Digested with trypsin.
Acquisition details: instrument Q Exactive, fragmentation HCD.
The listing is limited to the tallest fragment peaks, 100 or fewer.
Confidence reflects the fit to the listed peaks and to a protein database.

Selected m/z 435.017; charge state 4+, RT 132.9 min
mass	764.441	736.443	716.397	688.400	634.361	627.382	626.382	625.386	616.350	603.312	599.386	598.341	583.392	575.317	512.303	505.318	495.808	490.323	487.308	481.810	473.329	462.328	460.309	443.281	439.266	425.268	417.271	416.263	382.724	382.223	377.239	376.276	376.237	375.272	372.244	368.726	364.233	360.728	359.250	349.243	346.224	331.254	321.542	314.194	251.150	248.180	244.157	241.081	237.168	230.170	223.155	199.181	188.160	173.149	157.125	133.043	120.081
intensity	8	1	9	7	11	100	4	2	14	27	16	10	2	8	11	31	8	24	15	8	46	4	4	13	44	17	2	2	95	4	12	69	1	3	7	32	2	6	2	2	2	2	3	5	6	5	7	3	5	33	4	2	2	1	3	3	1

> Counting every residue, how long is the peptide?
The peptide has 10 residues.

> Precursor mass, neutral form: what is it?
It is 1736.039 Da, since (m/z − 1.00728) × 4 gives that value.

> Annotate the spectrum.
y1 +K[TMT6plex]: 376.276
y2 +E: 505.318
y3 +E: 634.361
y6++ +LII: 487.308
b1 +[TMT6plex]-F: 377.239
b2 +L: 490.323
b3 +H: 627.382
b3++: 314.194
b4 +H: 764.441
b4++: 382.724
b5++ +L: 439.266
b6++ +I: 495.808
y1-NH3: 359.250
y2-H2O++: 244.157
y3-H2O: 616.350
a1: 349.243
a2: 462.328
a3: 599.386
a4: 736.443
int. LH-CO: 223.155
int. LH: 251.150
int. HLI: 364.233
F immonium: 120.081
cleaved tag: 230.170

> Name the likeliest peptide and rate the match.
- [TMT6plex]-FLHHLIIEEK[TMT6plex] (99%)